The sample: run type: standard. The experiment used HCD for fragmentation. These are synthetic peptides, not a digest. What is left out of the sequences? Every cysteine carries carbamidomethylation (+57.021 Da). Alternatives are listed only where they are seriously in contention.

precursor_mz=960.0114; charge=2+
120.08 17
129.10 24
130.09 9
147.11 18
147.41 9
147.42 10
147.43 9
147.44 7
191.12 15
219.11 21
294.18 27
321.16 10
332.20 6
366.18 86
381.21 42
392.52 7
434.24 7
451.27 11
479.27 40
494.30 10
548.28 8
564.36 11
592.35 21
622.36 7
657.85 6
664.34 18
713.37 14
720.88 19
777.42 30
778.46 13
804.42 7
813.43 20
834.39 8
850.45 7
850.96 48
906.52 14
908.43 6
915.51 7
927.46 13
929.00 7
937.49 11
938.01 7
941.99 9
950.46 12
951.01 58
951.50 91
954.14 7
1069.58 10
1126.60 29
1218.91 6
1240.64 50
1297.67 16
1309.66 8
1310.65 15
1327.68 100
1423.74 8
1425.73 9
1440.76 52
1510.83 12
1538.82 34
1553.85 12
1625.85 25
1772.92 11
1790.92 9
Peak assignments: 147.11 = y1, 294.18 = y2, 381.21 = y3, 494.30 = y4, 622.36 = y5, 778.46 = y6, 906.52 = y7, 1069.58 = y8, 1126.60 = y9, 1240.64 = y10, 1327.68 = y11, 664.34 = y11++, 1440.76 = y12, 720.88 = y12++, 1553.85 = y13, 777.42 = y13++, 850.96 = y14++, 219.11 = b2, 366.18 = b3, 479.27 = b4, 592.35 = b5, 850.45 = b8, 1297.67 = b11, 1425.73 = b12, 713.37 = b12++, 1538.82 = b13, 1625.85 = b14, 813.43 = b14++, 1772.92 = b15, 129.10 = y1-H2O, 130.09 = y1-NH3, 1309.66 = y11-H2O, 1310.65 = y11-NH3, 1423.74 = y12-NH3, 804.42 = b14-H2O++, 191.12 = a2, 451.27 = a4, 564.36 = a5, 951.01 = parent-H2O++, 951.50 = parent-NH3++, 120.08 = imm. F
Candidate peptides:
1) AFFLLSNGYQRQLSFK - very high, 99%
Formula: C91H135N23O23
Monoisotopic mass: 1918.0101 Da
Share of listed intensity explained: 85%
Cleavages seen: 14 of 15
Order not fixed by the main ion series: A1-F2